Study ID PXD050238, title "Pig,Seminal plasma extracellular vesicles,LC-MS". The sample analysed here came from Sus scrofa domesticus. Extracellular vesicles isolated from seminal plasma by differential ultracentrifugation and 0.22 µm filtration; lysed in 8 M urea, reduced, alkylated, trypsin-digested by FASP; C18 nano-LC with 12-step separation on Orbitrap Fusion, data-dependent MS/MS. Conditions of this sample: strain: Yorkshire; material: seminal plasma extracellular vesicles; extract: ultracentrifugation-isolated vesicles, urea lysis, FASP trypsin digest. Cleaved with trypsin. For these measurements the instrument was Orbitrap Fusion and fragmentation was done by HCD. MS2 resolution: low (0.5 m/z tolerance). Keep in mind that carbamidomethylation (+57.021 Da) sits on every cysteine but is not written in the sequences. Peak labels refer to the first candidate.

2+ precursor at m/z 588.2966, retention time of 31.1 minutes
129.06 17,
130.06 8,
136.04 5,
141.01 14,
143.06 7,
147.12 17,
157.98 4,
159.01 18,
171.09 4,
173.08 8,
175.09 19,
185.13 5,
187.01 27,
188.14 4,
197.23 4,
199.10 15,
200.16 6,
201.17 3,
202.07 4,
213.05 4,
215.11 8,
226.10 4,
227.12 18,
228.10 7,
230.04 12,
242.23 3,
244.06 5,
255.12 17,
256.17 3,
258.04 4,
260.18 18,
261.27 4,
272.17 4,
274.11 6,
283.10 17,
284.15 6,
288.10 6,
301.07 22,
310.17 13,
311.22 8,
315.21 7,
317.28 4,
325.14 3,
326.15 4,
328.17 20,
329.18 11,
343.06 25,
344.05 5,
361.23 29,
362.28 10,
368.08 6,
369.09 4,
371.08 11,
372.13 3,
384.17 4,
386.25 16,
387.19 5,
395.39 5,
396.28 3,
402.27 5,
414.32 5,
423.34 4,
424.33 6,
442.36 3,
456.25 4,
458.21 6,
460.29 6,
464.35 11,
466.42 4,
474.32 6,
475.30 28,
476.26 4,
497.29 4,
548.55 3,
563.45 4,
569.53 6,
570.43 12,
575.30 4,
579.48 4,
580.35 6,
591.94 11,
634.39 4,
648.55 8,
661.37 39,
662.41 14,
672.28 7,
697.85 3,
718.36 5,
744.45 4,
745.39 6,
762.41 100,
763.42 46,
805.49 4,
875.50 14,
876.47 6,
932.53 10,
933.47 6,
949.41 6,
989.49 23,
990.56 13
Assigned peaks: 175.09 = y1 | 274.11 = y2 | 361.23 = y3 | 475.30 = y4 | 661.37 = y5 | 762.41 = y6 | 875.50 = y7 | 932.53 = y8 | 989.49 = y9 | 187.01 = b2 | 244.06 = b3 | 301.07 = b4 | 414.32 = b5 | 744.45 = y6-H2O | 745.39 = y6-NH3 | 226.10 = b3-H2O | 227.12 = b3-NH3 | 283.10 = b4-H2O | 497.29 = b6-H2O | 386.25 = a5 | 476.26 = y4 iso1 | 662.41 = y5 iso1 | 763.42 = y6 iso1 | 876.47 = y7 iso1 | 933.47 = y8 iso1 | 990.56 = y9 iso1
ID: AN(+0.98)GGITWNSVR, probability 98%
Mods: deamidation on N2
Theoretical neutral mass: 1174.5731 Da
Observed mass: 1174.579 Da